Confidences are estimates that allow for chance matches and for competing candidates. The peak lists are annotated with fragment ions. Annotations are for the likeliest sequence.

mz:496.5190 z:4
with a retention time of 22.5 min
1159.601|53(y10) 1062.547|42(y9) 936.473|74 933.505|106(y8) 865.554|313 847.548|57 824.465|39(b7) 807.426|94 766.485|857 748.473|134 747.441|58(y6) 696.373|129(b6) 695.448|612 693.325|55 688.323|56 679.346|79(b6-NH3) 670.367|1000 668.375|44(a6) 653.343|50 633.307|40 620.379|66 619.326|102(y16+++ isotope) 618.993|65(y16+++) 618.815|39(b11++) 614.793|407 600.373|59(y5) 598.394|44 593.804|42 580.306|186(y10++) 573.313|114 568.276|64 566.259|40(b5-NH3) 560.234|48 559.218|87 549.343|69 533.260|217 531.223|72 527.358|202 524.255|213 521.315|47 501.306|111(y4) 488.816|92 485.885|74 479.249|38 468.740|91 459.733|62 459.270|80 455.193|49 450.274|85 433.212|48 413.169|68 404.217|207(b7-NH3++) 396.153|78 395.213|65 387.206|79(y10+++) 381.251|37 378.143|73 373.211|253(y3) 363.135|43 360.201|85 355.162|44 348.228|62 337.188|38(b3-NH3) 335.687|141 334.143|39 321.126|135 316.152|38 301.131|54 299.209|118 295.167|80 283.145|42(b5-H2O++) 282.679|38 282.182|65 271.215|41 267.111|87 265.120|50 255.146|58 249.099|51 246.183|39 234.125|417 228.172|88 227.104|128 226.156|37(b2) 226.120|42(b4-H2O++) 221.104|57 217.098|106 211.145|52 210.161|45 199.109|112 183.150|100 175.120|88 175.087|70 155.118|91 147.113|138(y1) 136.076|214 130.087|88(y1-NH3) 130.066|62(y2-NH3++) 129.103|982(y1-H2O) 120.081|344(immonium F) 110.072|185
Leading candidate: KPQDNLKPEGEFVKPEK, confident, 99%
Chemical formula: C89H143N23O28
Monoisotopic mass: 1982.0473 Da
Precursor mass error: -0.2 ppm
Protein: SAXO downstream of blistered (Sdb, A1Z9M5)
Organism: Drosophila melanogaster
Observed mass: 1982.047 Da
Order taken from the database: Q3-L6, G10-E11, P15-E16
Probable second peptide in the scan: KVAPAPLAVK (2+), giving b2 228.172, y2 246.183, b3 299.209, y5 527.358, y6 598.394, y7 695.448, b8 748.473, y8 766.485, b9 847.548, y9 865.554

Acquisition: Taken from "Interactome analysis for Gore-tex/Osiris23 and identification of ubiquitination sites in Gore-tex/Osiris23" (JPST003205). The material is from Drosophila melanogaster. Sample details: strain: Schneider 2 (S2) cells; material: cultured cells; medium: Sf-900II serum-free medium. The sample was digested using trypsin.